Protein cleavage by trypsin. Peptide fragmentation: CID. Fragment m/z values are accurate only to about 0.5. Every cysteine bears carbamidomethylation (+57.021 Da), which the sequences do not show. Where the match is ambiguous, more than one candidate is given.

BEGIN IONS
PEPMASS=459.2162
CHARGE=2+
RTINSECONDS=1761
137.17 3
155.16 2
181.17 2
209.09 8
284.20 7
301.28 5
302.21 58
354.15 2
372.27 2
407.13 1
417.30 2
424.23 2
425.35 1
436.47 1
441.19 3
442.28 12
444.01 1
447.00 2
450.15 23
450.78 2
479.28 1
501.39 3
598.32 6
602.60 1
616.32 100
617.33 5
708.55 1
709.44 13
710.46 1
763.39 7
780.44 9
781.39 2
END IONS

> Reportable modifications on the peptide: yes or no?
Reportable modification: yes; a heavy SILAC label on K7.

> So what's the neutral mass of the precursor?
916.418 Da, i.e. (m/z − 1.00728) × 2.

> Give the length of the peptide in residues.
Number of residues: 7.

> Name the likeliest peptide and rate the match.
HAYEDFK(+8.01)
Estimated confidence: 0.99

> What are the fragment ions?
m/z 137.17: y1-H2O
m/z 155.16: y1
m/z 181.17: a2
m/z 209.09: b2
m/z 284.20: y2-H2O
m/z 302.21: y2
m/z 354.15: b3-H2O
m/z 372.27: b3
m/z 417.30: y3
m/z 450.15: parent-H2O++
m/z 501.39: b4
m/z 598.32: b5-H2O
m/z 616.32: b5
m/z 617.33: b5 iso1
m/z 709.44: y5
m/z 710.46: y5 iso1
m/z 780.44: y6
m/z 781.39: y6 iso1

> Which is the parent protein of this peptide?
Signal transduction protein TRAP (traP, Q7A2Q4), residues 124 to 130.

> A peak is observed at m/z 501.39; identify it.
The peak at m/z 501.39 is the ion b4, which here means the first 4 residues (HAYE), charge 1+.

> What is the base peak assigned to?
m/z 616.32, ion b5, the first 5 residues (HAYED), charge 1+.